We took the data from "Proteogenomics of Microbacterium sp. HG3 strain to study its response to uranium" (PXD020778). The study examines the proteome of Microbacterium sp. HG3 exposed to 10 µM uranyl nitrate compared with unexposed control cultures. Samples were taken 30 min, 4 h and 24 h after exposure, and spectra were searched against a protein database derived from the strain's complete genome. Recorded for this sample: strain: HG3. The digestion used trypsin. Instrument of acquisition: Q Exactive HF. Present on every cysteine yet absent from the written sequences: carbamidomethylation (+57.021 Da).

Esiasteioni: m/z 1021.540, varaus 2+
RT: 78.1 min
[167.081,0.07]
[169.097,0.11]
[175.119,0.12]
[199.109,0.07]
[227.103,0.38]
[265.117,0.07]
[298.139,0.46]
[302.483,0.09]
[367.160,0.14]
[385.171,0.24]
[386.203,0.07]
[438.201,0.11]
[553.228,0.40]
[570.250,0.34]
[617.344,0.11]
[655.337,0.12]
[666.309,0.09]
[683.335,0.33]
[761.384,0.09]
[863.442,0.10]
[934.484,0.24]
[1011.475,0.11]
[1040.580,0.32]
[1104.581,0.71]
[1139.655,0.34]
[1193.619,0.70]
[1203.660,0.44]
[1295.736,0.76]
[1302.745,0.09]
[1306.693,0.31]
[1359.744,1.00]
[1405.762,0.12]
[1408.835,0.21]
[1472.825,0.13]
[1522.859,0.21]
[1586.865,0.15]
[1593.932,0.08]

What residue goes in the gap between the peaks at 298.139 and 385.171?
The gap comes to 87.032. The residue that fits is serine (S), residue mass 87.032.

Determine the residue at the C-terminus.
Arginine, R.

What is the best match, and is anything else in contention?
- PEASANIGVVGLAVM(ox)GSNLAR (0.99)

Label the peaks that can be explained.
175.12 is y1; 199.11 is a2; 227.10 is b2; 298.14 is b3; 367.16 is b4-H2O; 385.17 is b4; 386.20 is internal-SANI; 438.20 is b5-H2O; 553.23 is b6-NH3; 570.25 is b6; 617.34 is y6; 655.34 is a7; 666.31 is b7-NH3; 683.34 is b7; 863.44 is y8; 934.48 is y9; 1040.58 is y11-CH4SO; 1104.58 is y11; 1139.66 is y12-CH4SO; 1203.66 is y12; 1295.74 is y14-CH4SO; 1359.74 is y14; 1408.84 is y15-CH4SO; 1472.83 is y15; 1586.87 is y16

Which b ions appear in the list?
b2, b3, b4, b6 and b7.

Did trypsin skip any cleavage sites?
Count: 0.

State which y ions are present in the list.
y1, y6, y8, y9, y11, y12, y14, y15 and y16.